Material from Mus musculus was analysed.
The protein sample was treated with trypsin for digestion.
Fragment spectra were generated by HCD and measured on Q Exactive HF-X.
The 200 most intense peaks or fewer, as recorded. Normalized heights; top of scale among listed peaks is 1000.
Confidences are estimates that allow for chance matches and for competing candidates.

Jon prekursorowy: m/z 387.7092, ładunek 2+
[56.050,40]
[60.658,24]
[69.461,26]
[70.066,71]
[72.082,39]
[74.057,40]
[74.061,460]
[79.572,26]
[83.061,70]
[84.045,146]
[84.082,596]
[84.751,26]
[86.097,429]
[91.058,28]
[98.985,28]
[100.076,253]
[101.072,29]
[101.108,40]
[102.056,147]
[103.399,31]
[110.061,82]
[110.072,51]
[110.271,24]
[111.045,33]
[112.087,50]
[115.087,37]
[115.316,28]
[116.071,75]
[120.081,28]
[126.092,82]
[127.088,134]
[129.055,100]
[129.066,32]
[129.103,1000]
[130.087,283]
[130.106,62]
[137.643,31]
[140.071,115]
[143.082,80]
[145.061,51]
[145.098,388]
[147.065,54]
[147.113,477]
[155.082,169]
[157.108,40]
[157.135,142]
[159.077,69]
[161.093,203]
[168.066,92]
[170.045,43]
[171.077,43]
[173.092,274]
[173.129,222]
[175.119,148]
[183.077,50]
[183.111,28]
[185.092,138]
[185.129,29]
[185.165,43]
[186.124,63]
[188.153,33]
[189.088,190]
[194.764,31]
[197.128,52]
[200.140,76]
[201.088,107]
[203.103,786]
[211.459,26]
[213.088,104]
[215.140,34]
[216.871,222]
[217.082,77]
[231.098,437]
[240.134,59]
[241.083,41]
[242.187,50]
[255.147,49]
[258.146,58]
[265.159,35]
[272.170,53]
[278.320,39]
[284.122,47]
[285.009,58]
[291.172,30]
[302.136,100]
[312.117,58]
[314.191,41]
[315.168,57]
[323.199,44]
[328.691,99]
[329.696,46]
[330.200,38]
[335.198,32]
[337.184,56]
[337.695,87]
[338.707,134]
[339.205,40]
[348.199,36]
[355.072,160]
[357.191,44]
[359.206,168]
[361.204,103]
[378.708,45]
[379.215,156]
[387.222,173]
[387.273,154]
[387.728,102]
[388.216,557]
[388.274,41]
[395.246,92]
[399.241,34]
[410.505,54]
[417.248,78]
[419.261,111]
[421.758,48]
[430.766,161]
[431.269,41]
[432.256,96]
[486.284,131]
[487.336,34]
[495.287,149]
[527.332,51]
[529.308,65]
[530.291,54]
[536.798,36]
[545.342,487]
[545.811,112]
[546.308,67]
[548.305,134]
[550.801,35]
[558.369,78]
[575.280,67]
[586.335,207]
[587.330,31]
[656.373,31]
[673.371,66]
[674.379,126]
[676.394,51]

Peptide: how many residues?
8 residues.

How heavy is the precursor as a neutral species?
773.404 Da = 2 × (m/z − 1.00728).

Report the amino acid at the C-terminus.
R, that is, arginine.

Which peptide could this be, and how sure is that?
TSGLGSPR
Posterior probability: 0.98

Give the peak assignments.
y1 +R 175.119, y2 +P 272.170, y3 +S 359.206, y5 +LG 529.308, y5^2 265.159, y6 +G 586.335, y7 +S 673.371, y7^2 337.184, b2 +TS 189.088, y1-H2O 157.108, y2-NH3 255.147, b2-H2O 171.077, a1 74.061, a2 161.093, p-H2O^2 378.708, immonium P 70.066, immonium L/I 86.097, immonium R-NH3 112.087

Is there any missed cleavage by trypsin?
Zero.

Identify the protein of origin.
Pleckstrin homology domain-containing family H member 1 (Plekhh1, Q80TI1), residues 516 to 523.

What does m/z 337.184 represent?
That peak, m/z 337.184, is y7^2: the last 7 residues (SGLGSPR), charge 2+.